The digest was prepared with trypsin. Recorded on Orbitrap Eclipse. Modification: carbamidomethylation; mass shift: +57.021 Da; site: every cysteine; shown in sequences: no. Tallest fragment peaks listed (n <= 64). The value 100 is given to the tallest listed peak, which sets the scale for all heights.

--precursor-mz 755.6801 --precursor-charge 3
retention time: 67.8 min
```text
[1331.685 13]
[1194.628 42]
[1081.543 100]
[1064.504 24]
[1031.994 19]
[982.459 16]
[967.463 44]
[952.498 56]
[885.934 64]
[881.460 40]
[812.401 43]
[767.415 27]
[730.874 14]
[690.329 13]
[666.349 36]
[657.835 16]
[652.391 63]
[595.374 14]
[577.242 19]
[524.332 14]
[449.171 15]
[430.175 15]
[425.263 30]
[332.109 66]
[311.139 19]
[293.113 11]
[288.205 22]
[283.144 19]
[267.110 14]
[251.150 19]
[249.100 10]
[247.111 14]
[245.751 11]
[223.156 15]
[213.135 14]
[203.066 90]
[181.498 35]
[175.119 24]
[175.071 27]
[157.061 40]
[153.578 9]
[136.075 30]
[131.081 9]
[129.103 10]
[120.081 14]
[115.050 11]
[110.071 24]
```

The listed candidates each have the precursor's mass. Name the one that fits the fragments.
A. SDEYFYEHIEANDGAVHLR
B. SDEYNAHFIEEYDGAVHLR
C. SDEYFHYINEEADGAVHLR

The answer is A.

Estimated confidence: 99%
What each peak is:
110.071: Imm-H
120.081: Imm-F
136.075: Imm-Y
175.071: a2
175.119: y1
203.066: b2
213.135: y3²⁺
223.156: int. HI-CO
249.100: int. EH-H2O
251.150: int. HI
267.110: int. EH
283.144: int. YF-CO
288.205: y2
293.113: int. EY
311.139: int. YF
332.109: b3
425.263: y3
430.175: int. YEH
524.332: y4
577.242: int. FYEH
595.374: y5
652.391: y6
657.835: y12-NH3²⁺
666.349: y12²⁺
730.874: y13²⁺
767.415: y7
812.401: y14²⁺
881.460: y8
885.934: y15²⁺
952.498: y9
967.463: y16²⁺
1031.994: y17²⁺
1064.504: y10-NH3
1081.543: y10
1194.628: y11
1331.685: y12